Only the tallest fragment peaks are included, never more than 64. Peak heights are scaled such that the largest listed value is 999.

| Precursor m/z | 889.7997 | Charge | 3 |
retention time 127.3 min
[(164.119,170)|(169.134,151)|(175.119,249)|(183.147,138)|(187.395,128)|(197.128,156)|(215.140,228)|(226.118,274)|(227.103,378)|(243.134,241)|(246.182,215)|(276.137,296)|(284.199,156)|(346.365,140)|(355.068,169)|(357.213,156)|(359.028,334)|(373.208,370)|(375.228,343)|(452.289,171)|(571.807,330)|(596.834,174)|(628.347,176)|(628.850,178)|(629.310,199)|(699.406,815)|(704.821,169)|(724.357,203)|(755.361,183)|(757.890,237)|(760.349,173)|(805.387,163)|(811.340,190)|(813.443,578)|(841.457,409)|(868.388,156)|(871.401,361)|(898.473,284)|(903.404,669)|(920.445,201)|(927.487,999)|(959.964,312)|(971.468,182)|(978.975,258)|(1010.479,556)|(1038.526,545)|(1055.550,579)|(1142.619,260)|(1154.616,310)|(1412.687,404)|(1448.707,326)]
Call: M[Oxidation]KPQQVLGPFIEEVQNNPNIEVK
Probability: 99%
Mods: oxidation on M1
Precursor error: +1.3 ppm
Backbone bonds with an ion: 13 of 22
Protein: Heterodisulfide reductase subunit A (hdrA, O66715)
Protein positions: 54-76
Order not shown by the fragments: M1-K2, P3-Q5, V6-L7, P9-F10, P18-I20, V22-K23
Annotation: y8 (927.487), y6 (699.406), y9 (1055.550), y7 (813.443), y9-NH3 (1038.526), b7 (841.457), y12 (1412.687), y3 (375.228), b10^2+ (571.807), y10 (1154.616), b2 (276.137), b8 (898.473), internal-PQ (226.118), b10 (1142.619), internal-IE (243.134), internal-IE-CO (215.140), y2 (246.182), b5 (629.310), b11^2+ isotope (628.850), b11^2+ (628.347), y3-H2O (357.213)

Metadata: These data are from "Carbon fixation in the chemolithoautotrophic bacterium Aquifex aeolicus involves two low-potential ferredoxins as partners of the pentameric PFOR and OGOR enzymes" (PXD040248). The sample derives from Aquifex aeolicus. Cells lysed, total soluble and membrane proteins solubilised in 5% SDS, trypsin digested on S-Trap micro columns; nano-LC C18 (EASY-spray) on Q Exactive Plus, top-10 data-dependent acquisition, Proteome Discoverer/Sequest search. The sample: strain: VF5; material: cells; medium: SME mineral medium with H2/CO2 and thiosulfate; time: late exponential phase; extract: soluble fraction. Enzyme used for proteolysis: trypsin. Which fragmentation method? HCD.